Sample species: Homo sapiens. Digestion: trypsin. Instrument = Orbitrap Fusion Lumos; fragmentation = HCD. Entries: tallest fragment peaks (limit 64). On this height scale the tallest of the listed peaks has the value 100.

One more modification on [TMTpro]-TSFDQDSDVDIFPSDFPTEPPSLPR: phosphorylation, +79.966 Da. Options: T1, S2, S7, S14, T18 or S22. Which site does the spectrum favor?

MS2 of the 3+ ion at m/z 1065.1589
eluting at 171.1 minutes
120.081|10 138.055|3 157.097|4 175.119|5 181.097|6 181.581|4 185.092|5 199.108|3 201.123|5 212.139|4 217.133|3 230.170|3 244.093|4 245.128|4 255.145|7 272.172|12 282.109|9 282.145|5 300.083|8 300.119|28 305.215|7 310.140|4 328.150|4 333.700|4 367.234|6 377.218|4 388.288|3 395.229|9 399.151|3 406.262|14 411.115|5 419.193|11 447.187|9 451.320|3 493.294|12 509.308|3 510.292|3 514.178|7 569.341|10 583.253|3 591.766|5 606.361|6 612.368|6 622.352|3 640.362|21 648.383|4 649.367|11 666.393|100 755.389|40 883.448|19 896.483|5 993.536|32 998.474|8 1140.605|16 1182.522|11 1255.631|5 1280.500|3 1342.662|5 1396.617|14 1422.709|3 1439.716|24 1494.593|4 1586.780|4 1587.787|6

Modification at S7 explains b3 at 640.362, b4 at 755.389 and b5 at 883.448; modification at S2 does not. What is seen for b3 at 640.362, b4 at 755.389 and b5 at 883.448 fits S7 and does not fit T1. The signal assigned to y12 at 1342.662, y13 at 1439.716 and y14 at 1586.780 is compatible with S7 and not with S14. Site assignment: S7 ([TMTpro]-TSFDQDS[Phospho]DVDIFPSDFPTEPPSLPR).

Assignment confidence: 0.99
Fragment ions: imm(F) at 120.08 | int(PS-CO) at 157.10 | y1 at 175.12 | int(PT-H2O) at 181.10 | int(PS) at 185.09 | int(PT) at 199.11 | int(SL) at 201.12 | int(FP-CO) at 217.13 | int(DQ) at 244.09 | int(FP) at 245.13 | y2-NH3 at 255.15 | y2 at 272.17 | int(PSD-H2O) at 282.11 | int(PPS) at 282.15 | int(PSD) at 300.12 | whole tag at 305.22 | int(PTE-H2O) at 310.14 | int(PTE) at 328.15 | y6^2 at 333.70 | int(PPSL) at 395.23 | b1 at 406.26 | int(FPSD) at 447.19 | b2 at 493.29 | y5 at 569.34 | a3 at 612.37 | b3-H2O at 622.35 | b3 at 640.36 | y6-H2O at 648.38 | y6-NH3 at 649.37 | y6 at 666.39 | b4 at 755.39 | b5 at 883.45 | y8 at 896.48 | y9 at 993.54 | b6 at 998.47 | y10 at 1140.61 | b8-H3PO4 at 1182.52 | y11 at 1255.63 | b8 at 1280.50 | y12 at 1342.66 | b10-H3PO4 at 1396.62 | y13 at 1439.72 | b10 at 1494.59 | y14 at 1586.78 | y14+i at 1587.79